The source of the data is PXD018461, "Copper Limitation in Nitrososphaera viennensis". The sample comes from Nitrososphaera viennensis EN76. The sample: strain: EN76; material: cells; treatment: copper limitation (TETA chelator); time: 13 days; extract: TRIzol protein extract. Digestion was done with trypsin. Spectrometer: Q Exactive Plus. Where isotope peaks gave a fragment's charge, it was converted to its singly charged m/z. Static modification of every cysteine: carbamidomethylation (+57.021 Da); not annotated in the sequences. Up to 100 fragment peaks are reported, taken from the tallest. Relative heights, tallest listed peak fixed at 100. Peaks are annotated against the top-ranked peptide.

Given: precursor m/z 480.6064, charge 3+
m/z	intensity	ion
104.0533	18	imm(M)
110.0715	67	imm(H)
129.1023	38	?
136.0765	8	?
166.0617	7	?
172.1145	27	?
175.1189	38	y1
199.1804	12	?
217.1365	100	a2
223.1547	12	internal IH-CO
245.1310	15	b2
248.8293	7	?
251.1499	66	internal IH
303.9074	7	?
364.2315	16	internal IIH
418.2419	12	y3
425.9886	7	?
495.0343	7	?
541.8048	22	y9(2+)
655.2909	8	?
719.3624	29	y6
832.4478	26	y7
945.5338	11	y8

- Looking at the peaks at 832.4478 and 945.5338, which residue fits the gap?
  It works out to 113.0860, which fits leucine or isoleucine (L/I) (residue mass 113.0841).

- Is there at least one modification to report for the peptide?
  No, none to report.

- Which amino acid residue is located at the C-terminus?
  R = arginine.

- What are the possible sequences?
  MIIHIIDSVKDR
Confidence: 0.99